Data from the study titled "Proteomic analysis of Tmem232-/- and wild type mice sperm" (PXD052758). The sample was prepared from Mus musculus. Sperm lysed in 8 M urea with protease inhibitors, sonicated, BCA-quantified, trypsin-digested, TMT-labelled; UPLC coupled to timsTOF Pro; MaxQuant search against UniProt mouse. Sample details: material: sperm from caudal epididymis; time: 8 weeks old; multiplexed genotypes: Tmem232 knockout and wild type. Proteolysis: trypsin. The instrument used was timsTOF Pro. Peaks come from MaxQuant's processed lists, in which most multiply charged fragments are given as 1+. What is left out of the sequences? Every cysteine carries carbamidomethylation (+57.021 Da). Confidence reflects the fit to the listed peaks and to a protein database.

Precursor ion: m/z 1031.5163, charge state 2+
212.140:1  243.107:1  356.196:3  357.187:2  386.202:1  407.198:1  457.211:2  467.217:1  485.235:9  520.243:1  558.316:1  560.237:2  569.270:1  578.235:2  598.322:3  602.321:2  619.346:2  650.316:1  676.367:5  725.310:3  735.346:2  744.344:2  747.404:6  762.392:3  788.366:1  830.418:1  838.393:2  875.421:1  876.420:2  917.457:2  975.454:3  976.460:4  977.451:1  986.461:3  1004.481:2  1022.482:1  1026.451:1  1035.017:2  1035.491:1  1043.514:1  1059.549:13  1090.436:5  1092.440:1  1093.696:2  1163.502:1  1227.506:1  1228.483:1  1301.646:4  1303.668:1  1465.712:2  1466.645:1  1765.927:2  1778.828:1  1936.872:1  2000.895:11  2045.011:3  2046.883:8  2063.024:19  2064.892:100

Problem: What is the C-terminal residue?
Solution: That is lysine (K).

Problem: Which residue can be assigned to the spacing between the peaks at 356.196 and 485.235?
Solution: A residue mass of 129.043, that of glutamate (E), matches the observed gap of 129.039.

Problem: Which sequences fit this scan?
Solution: NQLEIYNQPSQAGPFDIK (confidence 0.99)

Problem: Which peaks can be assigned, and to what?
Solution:
y5 619.346
y6 676.367
y7 747.404
y10 1059.549
y12 1301.646
b2 243.107
b3 356.196
b4 485.235
b5 598.322
b7 875.421
y5-NH3 602.321
b8-NH3 986.461
int EIYN 520.243

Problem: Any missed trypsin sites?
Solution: None present.

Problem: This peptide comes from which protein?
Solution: Dystrophin (Dmd, P11531), residues 2342 to 2359.